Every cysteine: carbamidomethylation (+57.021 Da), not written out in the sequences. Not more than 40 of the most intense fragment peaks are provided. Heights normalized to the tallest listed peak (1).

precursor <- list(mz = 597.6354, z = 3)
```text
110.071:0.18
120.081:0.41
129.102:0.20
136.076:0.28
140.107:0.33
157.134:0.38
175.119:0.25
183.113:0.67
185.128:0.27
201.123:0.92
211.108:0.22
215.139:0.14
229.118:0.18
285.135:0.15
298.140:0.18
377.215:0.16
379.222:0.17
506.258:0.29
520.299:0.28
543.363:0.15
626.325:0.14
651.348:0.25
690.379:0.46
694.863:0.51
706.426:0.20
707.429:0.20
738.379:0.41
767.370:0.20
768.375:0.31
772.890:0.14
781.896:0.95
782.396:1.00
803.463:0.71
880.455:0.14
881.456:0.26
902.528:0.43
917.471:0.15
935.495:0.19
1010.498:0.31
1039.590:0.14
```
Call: EVSSSFDHVIK[+56.0262]ETTR, probability 90%
Modifications: propionylation on K11
Monoisotopic mass: 1789.8846 Da
Error: -0.2 ppm
Backbone bonds with an ion: 11 of 14
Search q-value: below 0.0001
Source protein: Mitochondrial carrier homolog 2 (MTCH2, Q9Y6C9)
Position in protein: 112-126
Precursor neutral mass: 1789.884 Da
Stretches of unproven order: E1-V2, F6-D7
Labelled peaks: 110.071 (Imm-H); 120.081 (Imm-F); 175.119 (y1); 201.123 (a2); 211.108 (b2-H2O); 229.118 (b2); 298.140 (b3-H2O); 377.215 (y3); 506.258 (y4); 520.299 (y8^2); 651.348 (y10^2); 690.379 (y5); 694.863 (y11^2); 738.379 (y12^2); 772.890 (y13-H2O^2); 781.896 (y13^2); 782.396 (y13^2 13C); 803.463 (y6); 902.528 (y7); 1039.590 (y8)

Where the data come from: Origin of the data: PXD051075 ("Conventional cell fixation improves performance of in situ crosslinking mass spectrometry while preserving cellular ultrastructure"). Species listed for the study: Escherichia coli and Homo sapiens. Proteins were cut into peptides with trypsin. MS/MS on Orbitrap Eclipse, fragmentation by HCD.